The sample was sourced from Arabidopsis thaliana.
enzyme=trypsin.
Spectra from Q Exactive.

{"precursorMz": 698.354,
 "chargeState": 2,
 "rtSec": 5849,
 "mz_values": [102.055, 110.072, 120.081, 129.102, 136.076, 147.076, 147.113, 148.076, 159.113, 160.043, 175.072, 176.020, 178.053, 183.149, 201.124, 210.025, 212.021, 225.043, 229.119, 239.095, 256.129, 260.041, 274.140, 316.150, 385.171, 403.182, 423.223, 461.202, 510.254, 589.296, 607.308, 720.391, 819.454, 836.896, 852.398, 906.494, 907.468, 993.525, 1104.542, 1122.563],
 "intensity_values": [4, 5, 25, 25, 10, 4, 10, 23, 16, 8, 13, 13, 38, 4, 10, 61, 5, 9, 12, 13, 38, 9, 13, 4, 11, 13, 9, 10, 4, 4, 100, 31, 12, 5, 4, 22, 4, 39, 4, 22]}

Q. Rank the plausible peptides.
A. SSVESSVIPSFEK
ID confidence: almost certain, 99%

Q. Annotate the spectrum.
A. 102.055 -> E immonium | 120.081 -> F immonium | 129.102 -> y1-H2O | 147.076 -> a2 | 147.113 -> y1 | 175.072 -> b2 | 201.124 -> VE-CO internal | 229.119 -> VE internal | 256.129 -> b3-H2O | 274.140 -> b3 | 316.150 -> SVE internal | 385.171 -> b4-H2O | 403.182 -> b4 | 423.223 -> y3 | 461.202 -> PSFE internal | 510.254 -> y4 | 589.296 -> y5-H2O | 607.308 -> y5 | 720.391 -> y6 | 819.454 -> y7 | 906.494 -> y8 | 993.525 -> y9 | 1104.542 -> y10-H2O | 1122.563 -> y10